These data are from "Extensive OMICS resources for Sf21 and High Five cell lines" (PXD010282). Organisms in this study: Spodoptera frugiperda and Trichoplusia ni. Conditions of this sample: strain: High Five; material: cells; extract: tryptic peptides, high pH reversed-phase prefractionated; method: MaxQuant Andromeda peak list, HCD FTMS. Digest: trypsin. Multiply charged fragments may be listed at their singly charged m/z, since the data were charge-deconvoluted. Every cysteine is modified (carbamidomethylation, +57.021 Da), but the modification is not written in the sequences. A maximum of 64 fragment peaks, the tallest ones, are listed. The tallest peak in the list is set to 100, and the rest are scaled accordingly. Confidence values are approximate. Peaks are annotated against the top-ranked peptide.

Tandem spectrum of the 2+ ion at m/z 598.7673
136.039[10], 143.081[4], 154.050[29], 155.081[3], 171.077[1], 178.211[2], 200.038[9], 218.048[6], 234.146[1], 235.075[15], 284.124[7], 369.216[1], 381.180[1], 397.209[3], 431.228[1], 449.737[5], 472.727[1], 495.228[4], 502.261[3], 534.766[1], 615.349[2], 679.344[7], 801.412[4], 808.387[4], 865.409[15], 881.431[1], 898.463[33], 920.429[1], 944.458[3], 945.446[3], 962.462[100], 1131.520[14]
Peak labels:
- y2 +SK, 234.146
- y3 +M[+15.9949], 381.180
- y4 +N, 495.228
- y6 +IA, 679.344
- y7 +E, 808.387
- y8 +G, 865.409
- y9 +P, 962.462
- b2 +SM[+15.9949], 235.075
- y4-CH4SO, 431.228
- y5-CH4SO, 502.261
- y6-CH4SO, 615.349
- y8-CH4SO, 801.412
- y9-CH4SO, 898.463
- y9-H2O, 944.458
- y9-H2O 2+, 472.727
- b2-CH4SO, 171.077
- int PG, 155.081
- int PGE, 284.124
- int PGEI, 397.209
Best match: SM[+15.9949]PGEIANM[+15.9949]SK (99%)
Modifications: oxidation on M2 and oxidation on M9 | Formula: C47H81N13O19S2 | Monoisotopic mass: 1195.5213 Da | Precursor mass error: -1.1 ppm | Bond coverage: 7 of 10 | Precursor neutral mass: 1195.520 Da | Residues the ladder does not order: S1-M2, I6-A7, S10-K11